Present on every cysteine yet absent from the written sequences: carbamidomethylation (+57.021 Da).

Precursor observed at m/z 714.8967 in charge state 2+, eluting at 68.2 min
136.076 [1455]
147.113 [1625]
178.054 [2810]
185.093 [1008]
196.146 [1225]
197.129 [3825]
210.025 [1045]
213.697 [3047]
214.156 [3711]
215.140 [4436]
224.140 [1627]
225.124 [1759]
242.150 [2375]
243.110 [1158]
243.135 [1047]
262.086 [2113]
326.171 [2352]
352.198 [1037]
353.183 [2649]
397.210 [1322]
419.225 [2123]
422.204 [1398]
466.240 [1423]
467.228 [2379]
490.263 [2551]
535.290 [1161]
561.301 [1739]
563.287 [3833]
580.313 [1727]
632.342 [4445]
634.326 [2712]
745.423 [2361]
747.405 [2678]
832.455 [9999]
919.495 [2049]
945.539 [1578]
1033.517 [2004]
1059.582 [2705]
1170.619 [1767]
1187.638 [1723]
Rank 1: QLQNISLAAASGGAK
Certainty: near certain, 99%
Other possibilities: none in contention
Calculated monoisotopic mass: 1427.7732 Da | Mass error: +3.9 ppm | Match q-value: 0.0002 | Protein: Cytoplasmic dynein 1 heavy chain 1 (DYNC1H1, Q14204) | Residues: 4488-4502 | Precursor neutral mass: 1427.779 Da | Residues whose order the peaks leave open: Q1-L2, S11-A14
Annotated peaks:
136.076 [1455] unassigned
147.113 [1625] y1
178.054 [2810] unassigned
185.093 [1008] unassigned
196.146 [1225] unassigned
197.129 [3825] unassigned
210.025 [1045] unassigned
213.697 [3047] unassigned
214.156 [3711] a2
215.140 [4436] unassigned
224.140 [1627] b2-H2O
225.124 [1759] b2-NH3
242.150 [2375] b2
243.110 [1158] int QN
243.135 [1047] unassigned
262.086 [2113] unassigned
326.171 [2352] unassigned
352.198 [1037] b3-H2O
353.183 [2649] b3-NH3
397.210 [1322] unassigned
419.225 [2123] y5
422.204 [1398] unassigned
466.240 [1423] b4-H2O
467.228 [2379] b4-NH3
490.263 [2551] y6
535.290 [1161] unassigned
561.301 [1739] y7
563.287 [3833] unassigned
580.313 [1727] b5-NH3
632.342 [4445] y8
634.326 [2712] unassigned
745.423 [2361] y9
747.405 [2678] unassigned
832.455 [9999] y10
919.495 [2049] unassigned
945.539 [1578] y11
1033.517 [2004] unassigned
1059.582 [2705] y12
1170.619 [1767] y13-NH3
1187.638 [1723] y13

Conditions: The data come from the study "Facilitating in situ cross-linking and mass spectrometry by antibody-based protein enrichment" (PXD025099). Sample from Homo sapiens. The study tests whether antibody-based enrichment after in situ cross-linking of living cells raises the number of cross-links identified on a target protein and its interactors. Here cell lysates were immunoprecipitated with an antibody against the CCT chaperonin, after no cross-linking, formaldehyde cross-linking or DSS cross-linking. Recorded for this sample: treatment: no cross-linker; extract: anti-CCT antibody immunoprecipitation. Digestion: trypsin. MS2 spectra: HCD, acquired on Q Exactive HF.